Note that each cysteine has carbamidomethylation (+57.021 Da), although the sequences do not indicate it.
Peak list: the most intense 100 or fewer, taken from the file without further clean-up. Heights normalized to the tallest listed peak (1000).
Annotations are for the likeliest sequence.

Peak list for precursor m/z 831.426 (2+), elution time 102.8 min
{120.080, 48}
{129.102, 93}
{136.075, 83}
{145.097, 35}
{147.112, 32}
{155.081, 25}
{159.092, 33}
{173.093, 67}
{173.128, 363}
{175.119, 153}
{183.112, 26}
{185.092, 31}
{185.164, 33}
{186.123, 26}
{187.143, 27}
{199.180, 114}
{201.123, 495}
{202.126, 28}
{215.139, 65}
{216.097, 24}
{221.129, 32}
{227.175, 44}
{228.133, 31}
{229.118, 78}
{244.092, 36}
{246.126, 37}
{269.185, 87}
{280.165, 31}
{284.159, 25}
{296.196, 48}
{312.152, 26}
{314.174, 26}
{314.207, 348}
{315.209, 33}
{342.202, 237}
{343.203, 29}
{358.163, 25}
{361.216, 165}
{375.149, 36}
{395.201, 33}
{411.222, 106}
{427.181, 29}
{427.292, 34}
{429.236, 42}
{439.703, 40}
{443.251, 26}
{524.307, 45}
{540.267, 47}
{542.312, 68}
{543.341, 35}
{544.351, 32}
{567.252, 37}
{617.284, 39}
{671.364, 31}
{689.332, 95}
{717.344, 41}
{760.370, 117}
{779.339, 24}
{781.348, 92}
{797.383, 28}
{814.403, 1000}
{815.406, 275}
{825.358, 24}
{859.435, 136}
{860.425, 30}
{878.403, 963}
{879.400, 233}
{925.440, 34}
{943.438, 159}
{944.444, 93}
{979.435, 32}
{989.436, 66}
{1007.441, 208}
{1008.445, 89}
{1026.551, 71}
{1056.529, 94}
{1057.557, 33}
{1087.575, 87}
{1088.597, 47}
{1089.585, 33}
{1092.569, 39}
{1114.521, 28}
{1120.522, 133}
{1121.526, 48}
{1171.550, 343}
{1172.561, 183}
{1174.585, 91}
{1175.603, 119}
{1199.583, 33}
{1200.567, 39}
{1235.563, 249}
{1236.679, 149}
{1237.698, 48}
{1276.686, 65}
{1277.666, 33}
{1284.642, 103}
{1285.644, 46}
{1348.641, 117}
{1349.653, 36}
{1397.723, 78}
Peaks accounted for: {"175.119": "y1+ +R", "361.216": "y3+ +SV", "781.348": "y7+", "878.403": "y8+ +P", "439.703": "y8++", "1007.441": "y9+ +E", "1120.522": "y10+ +L", "1235.563": "y11+ +D", "1348.641": "y12+ +I", "201.123": "b2+ +SI", "314.207": "b3+ +L", "427.292": "b4+ +I", "542.312": "b5+ +D", "814.403": "y8-CH4SO+", "989.436": "y9-H2O+", "1056.529": "y10-CH4SO+", "1171.550": "y11-CH4SO+", "1284.642": "y12-CH4SO+", "1397.723": "y13-CH4SO+", "183.112": "b2-H2O+", "296.196": "b3-H2O+", "524.307": "b5-H2O+", "173.128": "a2+", "155.081": "int(PG)", "199.180": "int(IL-CO)", "227.175": "int(IL)", "229.118": "int(ID)", "342.202": "int(LID)", "358.163": "int(DLE)", "202.126": "b2+ iso1", "315.209": "b3+ iso1", "343.203": "int(LID) iso1", "815.406": "y8-CH4SO+ iso1", "879.400": "y8+ iso1", "1008.445": "y9+ iso1", "1121.526": "y10+ iso1", "1172.561": "y11-CH4SO+ iso1", "1285.644": "y12-CH4SO+ iso1", "1349.653": "y12+ iso1"}
Best candidate: SILIDLEPGTM[Oxidation]DSVR 0.99
Mods: oxidation on M11 | Monoisotopic mass: 1660.8342 Da | Intensity explained: 68% | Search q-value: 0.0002 | Protein match: Tubulin beta chain (MEDL_21936, A0A8S3RLV9) | Position in protein: 63-77 | Neutral mass: 1660.837 Da | Residues whose order the peaks leave open: S1-I2, G9-D12, S13-V14

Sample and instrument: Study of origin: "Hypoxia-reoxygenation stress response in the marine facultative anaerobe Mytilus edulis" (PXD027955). The sample material stems from Mytilus edulis. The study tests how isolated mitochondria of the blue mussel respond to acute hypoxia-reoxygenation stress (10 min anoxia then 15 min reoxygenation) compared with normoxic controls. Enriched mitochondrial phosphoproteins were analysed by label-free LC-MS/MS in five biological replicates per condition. Experimental condition: material: digestive gland mitochondria; extract: phosphoprotein enrichment; treatment: normoxic control. Enzyme: trypsin. Spectrometer: Q Exactive.